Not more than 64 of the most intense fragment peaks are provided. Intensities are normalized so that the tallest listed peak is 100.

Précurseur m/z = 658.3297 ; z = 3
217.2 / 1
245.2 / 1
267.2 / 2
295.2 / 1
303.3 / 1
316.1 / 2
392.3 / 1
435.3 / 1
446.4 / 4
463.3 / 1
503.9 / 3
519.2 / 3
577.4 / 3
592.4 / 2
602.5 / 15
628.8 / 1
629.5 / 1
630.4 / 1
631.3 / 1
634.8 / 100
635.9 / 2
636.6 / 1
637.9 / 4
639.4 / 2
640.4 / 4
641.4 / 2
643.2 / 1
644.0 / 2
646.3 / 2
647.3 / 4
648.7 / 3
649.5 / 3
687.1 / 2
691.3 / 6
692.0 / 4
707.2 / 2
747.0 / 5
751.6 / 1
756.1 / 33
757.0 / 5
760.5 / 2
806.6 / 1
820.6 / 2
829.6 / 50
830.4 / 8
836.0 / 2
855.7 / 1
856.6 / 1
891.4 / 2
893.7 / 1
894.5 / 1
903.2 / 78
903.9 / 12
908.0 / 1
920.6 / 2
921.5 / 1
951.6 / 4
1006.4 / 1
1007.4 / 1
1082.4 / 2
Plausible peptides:
1. APFFEDLFDMLKSEGVK (very high)
Theoretical neutral mass: 1971.9652 Da
Error: +1.0 ppm
Cleavages seen: 11 of 16
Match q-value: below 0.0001
Observed mass: 1971.967 Da
Stretches of unproven order: D6-L7, S13-K17
What each peak is:
m/z 519.2: y5
m/z 647.3: y6
m/z 760.5: y7
m/z 446.4: y8²⁺
m/z 503.9: y9²⁺
m/z 577.4: y10²⁺
m/z 691.3: y12²⁺
m/z 756.1: y13²⁺
m/z 829.6: y14²⁺
m/z 903.2: y15²⁺
m/z 602.5: y15³⁺
m/z 951.6: y16²⁺
m/z 634.8: y16³⁺
m/z 747.0: y13-H2O²⁺

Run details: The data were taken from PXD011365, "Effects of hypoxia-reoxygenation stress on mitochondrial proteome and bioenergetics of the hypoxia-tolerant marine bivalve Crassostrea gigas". The material is from Magallana gigas. Gill mitochondria isolated; total proteins separated by 1D PAGE and in-gel trypsin digested (LTQ Orbitrap Classic), or phosphoproteins enriched with Pro-Q Diamond, short 1D PAGE cleanup, in-gel digestion, StageTips; C18 nanoLC, data-dependent CID MS/MS on LTQ Orbitrap Velos. Experimental condition: material: gill mitochondria; extract: phosphoprotein-enriched mitochondrial proteins. The enzyme used for digestion was trypsin. Fragments were measured at unit resolution, so match them within 0.5 m/z.